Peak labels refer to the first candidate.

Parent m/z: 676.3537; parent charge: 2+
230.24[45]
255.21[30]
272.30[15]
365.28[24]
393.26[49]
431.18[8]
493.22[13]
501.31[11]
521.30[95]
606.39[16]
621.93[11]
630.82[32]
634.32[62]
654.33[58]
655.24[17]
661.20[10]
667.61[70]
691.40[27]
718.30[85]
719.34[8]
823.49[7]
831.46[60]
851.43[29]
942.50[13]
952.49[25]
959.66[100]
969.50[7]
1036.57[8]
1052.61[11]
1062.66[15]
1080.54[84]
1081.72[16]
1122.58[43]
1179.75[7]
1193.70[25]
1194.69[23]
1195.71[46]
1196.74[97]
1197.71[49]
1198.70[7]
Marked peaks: y2 at 272.30 | y4 at 501.31 | y5 at 661.20 | y6 at 718.30 | y7 at 831.46 | y8 at 959.66 | b1 at 393.26 | b2 at 521.30 | b3 at 634.32 | b4 at 691.40 | b5 at 851.43 | b6 at 952.49 | b7 at 1080.54 | y8-NH3 at 942.50 | b7-H2O at 1062.66 | a1 at 365.28 | a2 at 493.22 | a3 at 606.39 | a5 at 823.49 | precursor-H2O^2 at 667.61 | y6 13C at 719.34 | b7 13C at 1081.72
Sequences that fit:
  (tmt)-YQIGC(cam)TQPR, probability 0.99
Theoretical neutral mass: 1350.6917 Da; Intensity explained: 61%; From protein: RNA helicase (PAPYR_278, A0ABQ8UVB4); Neutral mass: 1350.693 Da; Stretches of unproven order: P8-R9

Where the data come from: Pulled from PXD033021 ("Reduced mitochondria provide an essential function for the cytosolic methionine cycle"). Material from Paratrimastix pyriformis was analysed. Sample conditions: material: cells; tmt channels: differential centrifugation subcellular fractions (LOPIT). Digestion of the proteins employed trypsin. These are CID spectra acquired on Orbitrap Fusion. Fragment masses are of low resolution, good to about 0.5 m/z.